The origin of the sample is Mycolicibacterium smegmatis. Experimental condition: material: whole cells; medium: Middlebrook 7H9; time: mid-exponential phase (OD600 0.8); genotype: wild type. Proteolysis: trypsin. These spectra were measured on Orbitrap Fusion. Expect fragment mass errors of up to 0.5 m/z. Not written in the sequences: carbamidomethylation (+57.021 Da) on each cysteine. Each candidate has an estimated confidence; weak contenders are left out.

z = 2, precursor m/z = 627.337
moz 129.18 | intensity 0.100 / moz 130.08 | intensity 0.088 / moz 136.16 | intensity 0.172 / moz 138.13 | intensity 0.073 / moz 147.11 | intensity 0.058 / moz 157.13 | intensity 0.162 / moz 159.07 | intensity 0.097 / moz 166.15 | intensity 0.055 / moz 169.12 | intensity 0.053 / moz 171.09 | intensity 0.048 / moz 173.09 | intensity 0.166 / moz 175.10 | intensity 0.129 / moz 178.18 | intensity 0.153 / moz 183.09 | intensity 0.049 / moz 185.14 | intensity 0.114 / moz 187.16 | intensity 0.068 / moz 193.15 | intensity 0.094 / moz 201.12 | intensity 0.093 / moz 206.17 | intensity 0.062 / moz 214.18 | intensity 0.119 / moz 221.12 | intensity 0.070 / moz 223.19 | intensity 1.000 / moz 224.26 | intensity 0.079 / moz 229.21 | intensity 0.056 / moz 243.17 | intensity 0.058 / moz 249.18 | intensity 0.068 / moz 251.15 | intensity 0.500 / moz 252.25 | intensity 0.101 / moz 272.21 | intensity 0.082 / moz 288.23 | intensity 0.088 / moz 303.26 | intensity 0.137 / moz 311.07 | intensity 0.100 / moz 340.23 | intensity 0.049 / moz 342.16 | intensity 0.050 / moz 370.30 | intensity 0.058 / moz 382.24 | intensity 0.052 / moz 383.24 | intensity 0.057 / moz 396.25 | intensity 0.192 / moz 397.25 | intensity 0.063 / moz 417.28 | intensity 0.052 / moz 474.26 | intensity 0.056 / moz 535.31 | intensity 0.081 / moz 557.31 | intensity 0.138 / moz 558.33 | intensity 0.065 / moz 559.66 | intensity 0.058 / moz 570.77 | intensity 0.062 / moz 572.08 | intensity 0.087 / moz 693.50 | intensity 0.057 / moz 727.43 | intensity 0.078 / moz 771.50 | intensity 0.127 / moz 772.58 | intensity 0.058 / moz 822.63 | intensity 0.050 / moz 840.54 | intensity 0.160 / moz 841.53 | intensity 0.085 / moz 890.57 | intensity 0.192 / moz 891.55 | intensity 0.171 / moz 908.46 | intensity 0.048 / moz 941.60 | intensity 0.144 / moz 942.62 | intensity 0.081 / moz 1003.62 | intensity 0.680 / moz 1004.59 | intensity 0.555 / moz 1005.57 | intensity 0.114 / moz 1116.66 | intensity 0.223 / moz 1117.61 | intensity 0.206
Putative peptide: HLYFYLERI (99%)
Chemical formula: C62H88N14O14
Organism: Mycolicibacterium smegmatis
Measured neutral mass: 1252.659 Da
Order taken from the database: Y5-L6, R8-I9
Fragment assignments: 136.16 = immonium Y, 223.19 = a2, 251.15 = b2, 288.23 = y2, 396.25 = b3-H2O, 397.25 = b3-H2O M+1, 417.28 = y3, 693.50 = y5, 822.63 = y6-H2O, 840.54 = y6, 841.53 = y6 M+1, 1003.62 = y7, 1004.59 = y7 M+1, 1116.66 = y8